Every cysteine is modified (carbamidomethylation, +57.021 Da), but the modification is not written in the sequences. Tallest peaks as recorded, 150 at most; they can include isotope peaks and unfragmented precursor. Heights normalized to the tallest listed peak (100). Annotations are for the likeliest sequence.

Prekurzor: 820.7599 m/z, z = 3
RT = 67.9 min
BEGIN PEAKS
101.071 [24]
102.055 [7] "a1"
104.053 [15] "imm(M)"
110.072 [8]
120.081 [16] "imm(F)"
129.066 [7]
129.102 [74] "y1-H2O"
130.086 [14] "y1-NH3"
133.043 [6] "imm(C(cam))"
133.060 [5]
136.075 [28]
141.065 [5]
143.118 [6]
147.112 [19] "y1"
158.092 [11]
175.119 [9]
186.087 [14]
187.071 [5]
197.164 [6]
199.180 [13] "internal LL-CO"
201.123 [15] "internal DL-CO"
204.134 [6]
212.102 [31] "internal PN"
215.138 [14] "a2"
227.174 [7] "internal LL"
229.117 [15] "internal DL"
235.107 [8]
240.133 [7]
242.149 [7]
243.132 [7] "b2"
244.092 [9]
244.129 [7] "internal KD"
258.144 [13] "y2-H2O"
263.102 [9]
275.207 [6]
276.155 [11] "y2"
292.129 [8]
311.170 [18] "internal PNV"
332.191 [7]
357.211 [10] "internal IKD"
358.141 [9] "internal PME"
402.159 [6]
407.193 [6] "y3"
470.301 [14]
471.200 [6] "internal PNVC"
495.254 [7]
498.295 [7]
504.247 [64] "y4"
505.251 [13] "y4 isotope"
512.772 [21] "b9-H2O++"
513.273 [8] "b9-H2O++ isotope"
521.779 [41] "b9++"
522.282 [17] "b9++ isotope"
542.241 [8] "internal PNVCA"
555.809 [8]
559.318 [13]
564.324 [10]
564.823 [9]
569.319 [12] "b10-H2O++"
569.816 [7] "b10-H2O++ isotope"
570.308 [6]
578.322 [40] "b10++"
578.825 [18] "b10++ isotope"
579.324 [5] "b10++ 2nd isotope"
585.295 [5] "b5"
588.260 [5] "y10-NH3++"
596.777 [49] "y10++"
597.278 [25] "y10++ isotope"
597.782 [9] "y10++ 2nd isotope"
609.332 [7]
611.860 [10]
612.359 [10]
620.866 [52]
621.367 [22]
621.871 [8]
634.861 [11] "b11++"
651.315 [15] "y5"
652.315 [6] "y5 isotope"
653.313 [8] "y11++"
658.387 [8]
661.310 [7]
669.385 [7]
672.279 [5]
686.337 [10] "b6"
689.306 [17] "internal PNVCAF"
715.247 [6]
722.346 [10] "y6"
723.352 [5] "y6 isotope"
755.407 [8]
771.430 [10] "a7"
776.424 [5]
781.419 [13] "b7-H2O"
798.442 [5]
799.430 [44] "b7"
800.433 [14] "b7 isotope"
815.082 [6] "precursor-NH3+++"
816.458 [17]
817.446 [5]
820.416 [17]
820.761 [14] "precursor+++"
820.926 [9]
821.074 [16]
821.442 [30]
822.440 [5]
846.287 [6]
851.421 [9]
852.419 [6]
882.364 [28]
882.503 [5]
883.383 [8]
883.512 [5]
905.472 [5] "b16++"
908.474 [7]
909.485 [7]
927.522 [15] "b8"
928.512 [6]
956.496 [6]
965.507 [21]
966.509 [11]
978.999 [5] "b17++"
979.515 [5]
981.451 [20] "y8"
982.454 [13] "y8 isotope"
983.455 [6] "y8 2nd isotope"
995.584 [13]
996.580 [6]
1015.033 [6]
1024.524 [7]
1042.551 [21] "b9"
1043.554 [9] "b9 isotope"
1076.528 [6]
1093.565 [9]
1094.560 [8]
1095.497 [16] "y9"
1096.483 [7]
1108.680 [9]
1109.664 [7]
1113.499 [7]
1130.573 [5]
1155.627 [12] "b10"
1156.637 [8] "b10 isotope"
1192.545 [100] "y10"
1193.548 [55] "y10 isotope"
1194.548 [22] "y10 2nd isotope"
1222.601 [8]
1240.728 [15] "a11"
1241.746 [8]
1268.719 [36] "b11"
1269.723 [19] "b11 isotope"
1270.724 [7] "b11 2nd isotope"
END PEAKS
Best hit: ELARDTIKDLLPNVCAFPMEK, 99%
Mods: only the fixed ones
Elemental formula: C108H178N28O33S2
Precursor mass error: +1.1 ppm
Share of listed intensity explained: 62%
From protein: Kunitz-type protease inhibitor 3 (SPINT3, P49223)
Residues: 22-42

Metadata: Species: Homo sapiens. The sample: material: ejaculated spermatozoa. Fragmentation technique: HCD.